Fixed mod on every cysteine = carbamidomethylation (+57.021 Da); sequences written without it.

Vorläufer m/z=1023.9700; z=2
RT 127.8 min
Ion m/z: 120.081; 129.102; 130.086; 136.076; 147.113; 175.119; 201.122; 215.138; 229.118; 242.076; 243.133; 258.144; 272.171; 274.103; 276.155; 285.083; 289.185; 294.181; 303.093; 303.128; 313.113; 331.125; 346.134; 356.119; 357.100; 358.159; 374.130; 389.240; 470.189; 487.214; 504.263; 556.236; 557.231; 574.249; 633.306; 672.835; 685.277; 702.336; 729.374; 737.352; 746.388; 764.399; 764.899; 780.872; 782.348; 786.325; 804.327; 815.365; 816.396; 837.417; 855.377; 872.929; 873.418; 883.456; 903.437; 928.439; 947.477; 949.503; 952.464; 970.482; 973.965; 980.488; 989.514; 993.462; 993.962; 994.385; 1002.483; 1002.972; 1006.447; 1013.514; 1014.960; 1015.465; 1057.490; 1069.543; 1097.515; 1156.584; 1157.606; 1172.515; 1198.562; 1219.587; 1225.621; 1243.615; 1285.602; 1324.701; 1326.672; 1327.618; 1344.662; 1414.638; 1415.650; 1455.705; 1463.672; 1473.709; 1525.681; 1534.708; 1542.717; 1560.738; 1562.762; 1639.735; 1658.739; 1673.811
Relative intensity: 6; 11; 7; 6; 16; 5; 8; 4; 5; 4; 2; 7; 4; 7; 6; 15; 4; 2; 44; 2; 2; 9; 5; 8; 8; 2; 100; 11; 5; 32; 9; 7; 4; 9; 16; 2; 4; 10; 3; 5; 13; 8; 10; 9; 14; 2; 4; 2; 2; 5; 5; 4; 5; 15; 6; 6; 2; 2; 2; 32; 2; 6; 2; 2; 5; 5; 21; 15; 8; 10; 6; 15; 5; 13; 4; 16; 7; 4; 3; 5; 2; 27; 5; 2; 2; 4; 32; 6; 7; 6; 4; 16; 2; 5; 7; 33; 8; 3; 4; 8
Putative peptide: (carb)-GSDALSETSSVSHIEDLEK 0.99
Chemical formula: C83H135N23O37 | Protein match: Pyridoxal-dependent decarboxylase domain-containing protein 1 (PDXDC1, Q6P996) | Location: 713-731 | Protein's organism: Homo sapiens | Residues whose order the peaks leave open: S2-D3
Ion assignments: y1 147.113 | y2 276.155 | y3 389.240 | y4 504.263 | y5 633.306 | y6 746.388 | y7 883.456 | y8 970.482 | y9 1069.543 | y10 1156.584 | y11 1243.615 | y12 1344.662 | y12²⁺ 672.835 | y13 1473.709 | y13²⁺ 737.352 | y14 1560.738 | y14²⁺ 780.872 | y15 1673.811 | y15²⁺ 837.417 | y16²⁺ 872.929 | y18²⁺ 973.965 | b3 303.093 | b4 374.130 | b5 487.214 | b6 574.249 | b8 804.327 | b14 1414.638 | b16 1658.739 | y1-H2O 129.102 | y1-NH3 130.086 | y2-H2O 258.144 | y6-NH3 729.374 | y8-H2O 952.464 | y11-H2O 1225.621 | y12-H2O 1326.672 | y12-NH3 1327.618 | y13-H2O 1455.705 | y14-H2O 1542.717 | b3-H2O 285.083 | b4-H2O 356.119 | b6-H2O 556.236 | b7-H2O 685.277 | b8-H2O 786.325 | b15-H2O 1525.681 | a4 346.134 | prec-H2O²⁺ 1014.960 | prec-NH3²⁺ 1015.465 | internal LS 201.122 | internal IE-CO 215.138 | internal DL 229.118 | internal IE 243.133 | internal SDA 274.103 | internal IED 358.159 | b14 13C 1415.650

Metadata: Derived from Homo sapiens. Recorded for this sample: run type: fraction series; strain: HEK293; material: cells; dose: 250 µg peptide; fraction: 01. Digestion was done with trypsin. The fragmentation method was HCD.